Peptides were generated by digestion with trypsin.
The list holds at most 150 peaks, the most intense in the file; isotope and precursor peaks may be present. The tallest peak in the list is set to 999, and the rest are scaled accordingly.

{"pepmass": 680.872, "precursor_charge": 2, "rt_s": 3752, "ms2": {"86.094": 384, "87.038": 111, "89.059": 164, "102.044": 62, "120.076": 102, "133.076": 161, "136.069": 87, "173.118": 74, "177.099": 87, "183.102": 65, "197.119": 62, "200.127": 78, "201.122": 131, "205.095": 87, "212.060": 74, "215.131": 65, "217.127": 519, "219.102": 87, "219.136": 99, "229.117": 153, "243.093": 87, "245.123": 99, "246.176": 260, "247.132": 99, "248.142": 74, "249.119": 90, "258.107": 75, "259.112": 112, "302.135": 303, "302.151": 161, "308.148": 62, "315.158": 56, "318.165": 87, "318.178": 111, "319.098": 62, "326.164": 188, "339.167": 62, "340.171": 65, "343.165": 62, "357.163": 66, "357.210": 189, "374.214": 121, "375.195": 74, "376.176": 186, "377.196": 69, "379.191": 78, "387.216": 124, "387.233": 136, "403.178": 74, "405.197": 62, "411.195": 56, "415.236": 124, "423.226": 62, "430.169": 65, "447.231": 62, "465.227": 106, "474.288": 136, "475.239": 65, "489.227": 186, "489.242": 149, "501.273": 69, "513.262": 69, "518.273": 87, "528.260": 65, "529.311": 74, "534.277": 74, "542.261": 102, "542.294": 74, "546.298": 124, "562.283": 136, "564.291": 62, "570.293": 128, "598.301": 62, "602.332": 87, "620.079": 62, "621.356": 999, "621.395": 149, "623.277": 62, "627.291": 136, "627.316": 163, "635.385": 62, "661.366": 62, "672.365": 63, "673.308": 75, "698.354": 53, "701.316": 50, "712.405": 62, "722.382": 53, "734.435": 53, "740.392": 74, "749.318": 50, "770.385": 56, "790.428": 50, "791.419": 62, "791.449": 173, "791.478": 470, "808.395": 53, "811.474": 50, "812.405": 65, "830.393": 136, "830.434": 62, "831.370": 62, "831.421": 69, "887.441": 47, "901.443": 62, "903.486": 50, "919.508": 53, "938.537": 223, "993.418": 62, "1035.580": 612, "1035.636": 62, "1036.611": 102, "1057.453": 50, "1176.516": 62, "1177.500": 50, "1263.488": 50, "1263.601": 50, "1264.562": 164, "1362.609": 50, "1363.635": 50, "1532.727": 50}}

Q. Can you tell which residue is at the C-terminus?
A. K = lysine.

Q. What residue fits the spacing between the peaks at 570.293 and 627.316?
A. A residue mass of 57.021, that of glycine (G), matches the observed gap of 57.023.

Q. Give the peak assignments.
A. 86.094: immonium L/I, 302.151: int PFG, 357.210: y3-H2O, 387.233: y7-H2O++, 415.236: int PFGI, 423.226: b4, 474.288: y4, 570.293: b5, 621.356: y5, 627.316: b6, 672.365: p-NH3++, 712.405: a7, 722.382: b7-H2O, 734.435: y6, 740.392: b7, 791.478: y7, 938.537: y8, 1035.580: y9

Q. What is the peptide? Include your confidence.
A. [-17.0265]-QITPFGIFVEVK [high, 99%]

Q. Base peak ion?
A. m/z: 621.356 | Ion: y5 | Description: the last 5 residues (FVEVK), charge 1+

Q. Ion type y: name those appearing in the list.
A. y4, y5, y6, y7, y8 and y9.

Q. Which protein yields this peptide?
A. Small ribosomal subunit protein bS1 (HK440_05870, A0AAE7DUU6, Helicobacter pylori), residues 213 to 224; it is shared, with other genes numbering 8.